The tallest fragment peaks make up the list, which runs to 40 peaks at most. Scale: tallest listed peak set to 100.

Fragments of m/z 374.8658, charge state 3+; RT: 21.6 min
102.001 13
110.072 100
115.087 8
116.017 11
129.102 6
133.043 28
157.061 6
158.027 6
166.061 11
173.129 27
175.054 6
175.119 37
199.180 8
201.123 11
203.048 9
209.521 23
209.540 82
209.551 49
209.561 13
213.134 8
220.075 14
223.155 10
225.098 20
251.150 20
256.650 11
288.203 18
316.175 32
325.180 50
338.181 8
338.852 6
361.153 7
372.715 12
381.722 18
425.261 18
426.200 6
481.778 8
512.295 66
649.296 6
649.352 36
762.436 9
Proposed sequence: C(cam)SLLHSHIR (confidence 0.99)
PTMs: carbamidomethylation on C1; Chemical formula: C47H79N17O13S; Theoretical neutral mass: 1121.5764 Da; Precursor error: -0.7 ppm; Backbone bonds with an ion: 7 of 8; Observed mass: 1121.576 Da
Fragment matches:
ion	m/z
imm H	110.072
a1	133.043
internal-SL-CO	173.129
y1	175.119
internal-SL	201.123
y3++	213.134
a2	220.075
internal-LH-CO	223.155
internal-HS	225.098
internal-LH	251.150
y4++	256.650
y2	288.203
y5-H2O++	316.175
y5++	325.180
internal-LHS	338.181
b3	361.153
y6-H2O++	372.715
y6++	381.722
y3	425.261
y8++	481.778
y4	512.295
y5	649.352
y6	762.436

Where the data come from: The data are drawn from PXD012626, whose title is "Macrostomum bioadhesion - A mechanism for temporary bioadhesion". Sample: Macrostomum lignano. Recorded for this sample: strain: DV1. The peptides come from proteins digested with trypsin. Instrument: Q Exactive, HCD.